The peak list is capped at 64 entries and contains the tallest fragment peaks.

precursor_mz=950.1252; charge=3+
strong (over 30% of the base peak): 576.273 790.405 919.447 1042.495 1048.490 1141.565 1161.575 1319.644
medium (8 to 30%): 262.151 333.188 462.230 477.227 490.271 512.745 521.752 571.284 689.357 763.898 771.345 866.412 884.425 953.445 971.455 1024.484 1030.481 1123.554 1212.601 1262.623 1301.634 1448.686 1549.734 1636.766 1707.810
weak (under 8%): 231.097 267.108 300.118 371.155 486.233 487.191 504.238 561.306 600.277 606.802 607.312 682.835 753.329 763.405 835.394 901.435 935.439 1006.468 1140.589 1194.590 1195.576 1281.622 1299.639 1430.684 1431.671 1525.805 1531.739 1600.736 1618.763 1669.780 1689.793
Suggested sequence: EHGYLGNLSAVASTEGTIEETLNEASR, probability 98%
Modifications: none | Precursor mass error: +0.5 ppm | Bond coverage: 22 of 26 | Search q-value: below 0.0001 | Protein: Reticulon-4 (Rtn4, Q99P72) | Taxon: Mus musculus
Identified fragments:
| m/z | ion |
|---|---|
| 1048.490 | y9 |
| 1319.644 | y12 |
| 919.447 | y8 |
| 576.273 | y5 |
| 1042.495 | b10 |
| 790.405 | y7 |
| 1161.575 | y10 |
| 1141.565 | b11 |
| 689.357 | y6 |
| 1212.601 | b12 |
| 1024.484 | b10-H2O |
| 884.425 | b8 |
| 1448.686 | y13 |
| 333.188 | y3 |
| 512.745 | b10-H2O^2+ |
| 1262.623 | y11 |
| 462.230 | y4 |
| 771.345 | b7 |
| 1636.766 | y15 |
| 571.284 | b11^2+ |
| 477.227 | b9-H2O^2+ |
| 1301.634 | y12-H2O |
| 262.151 | y2 |
| 1030.481 | y9-H2O |
| 1549.734 | y14 |
| 1123.554 | b11-H2O |
| 953.445 | b9-H2O |
| 971.455 | b9 |
| 521.752 | b10^2+ |
| 1707.810 | y16 |
| 866.412 | b8-H2O |
| 600.277 | b5 |
| 606.802 | b12^2+ |
| 1194.590 | b12-H2O |
| 267.108 | b2 |
| 487.191 | b4 |
| 753.329 | b7-H2O |
| 486.233 | b9^2+ |
| 1430.684 | y13-H2O |
| 1431.671 | y13-NH3 |
| 1299.639 | b13 |
| 231.097 | int(TE) |
| 1689.793 | y16-H2O |
| 1195.576 | b12-NH3 |
| 901.435 | y8-H2O |
| 1281.622 | b13-H2O |
| 1618.763 | y15-H2O |
| 1669.780 | b17-H2O |
| 835.394 | b17-H2O^2+ |

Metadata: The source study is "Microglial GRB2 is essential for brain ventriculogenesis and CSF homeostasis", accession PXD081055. Organism of origin: Mus musculus. Sample details: material: whole brain; genotype: microglia-specific Grb2 knockout (Cx3cr1-Cre Grb2 fl/fl); health: hydrocephalus. For digestion, trypsin was used. The instrument was Q Exactive Plus, and the fragmentation method was HCD.